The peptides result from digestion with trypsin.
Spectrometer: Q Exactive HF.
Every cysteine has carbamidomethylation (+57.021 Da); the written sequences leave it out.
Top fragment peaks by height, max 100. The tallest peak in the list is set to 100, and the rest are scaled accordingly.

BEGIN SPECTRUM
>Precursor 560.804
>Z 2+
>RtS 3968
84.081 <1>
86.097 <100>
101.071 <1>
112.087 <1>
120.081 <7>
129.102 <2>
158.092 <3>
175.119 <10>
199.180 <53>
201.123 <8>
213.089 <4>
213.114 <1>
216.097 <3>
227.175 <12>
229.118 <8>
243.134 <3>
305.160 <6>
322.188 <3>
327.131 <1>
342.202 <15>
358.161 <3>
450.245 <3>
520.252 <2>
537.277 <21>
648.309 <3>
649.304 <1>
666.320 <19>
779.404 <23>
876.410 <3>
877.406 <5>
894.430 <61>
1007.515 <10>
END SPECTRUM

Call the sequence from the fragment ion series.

The neutral mass is 1119.593 Da for the 2+ precursor at m/z 560.804.

Start at 19.018 (water plus a proton) and follow the y series from the C-terminus:
y1 175.119: +156.101 = R
y2 322.188: +147.069 = F
y3 450.245: +128.057 = Q
y4 537.277: +87.032 = S
y5 666.320: +129.043 = E
y6 779.404: +113.084 = L/I
y7 894.430: +115.026 = D
y8 1007.515: +113.085 = L/I
Gap from the last y ion to MH+: 113.09 = L/I

b series read N-terminus first; origin at a proton (1.007):
b2 227.175: +226.168 = perhaps L/I + L/I
b3 342.202: +115.027 = D

The spectrum matches LLDLESQFR, whose calculated mass is 1119.592 Da. The steps do not tell L from I, so the letters chosen there are not shown by the ladders.

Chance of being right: 99%
Peak labels: 175.119 (y1+); 322.188 (y2+); 450.245 (y3+); 537.277 (y4+); 666.320 (y5+); 779.404 (y6+); 894.430 (y7+); 1007.515 (y8+); 227.175 (b2+); 342.202 (b3+); 158.092 (y1-NH3+); 305.160 (y2-NH3+); 520.252 (y4-NH3+); 648.309 (y5-H2O+); 877.406 (y7-NH3+); 199.180 (a2+); 201.123 (int. LD-CO); 216.097 (int. SQ); 229.118 (int. LD); 243.134 (int. LE); 358.161 (int. DLE); 86.097 (L/I immonium); 101.071 (Q immonium); 112.087 (R-NH3 immonium); 120.081 (F immonium)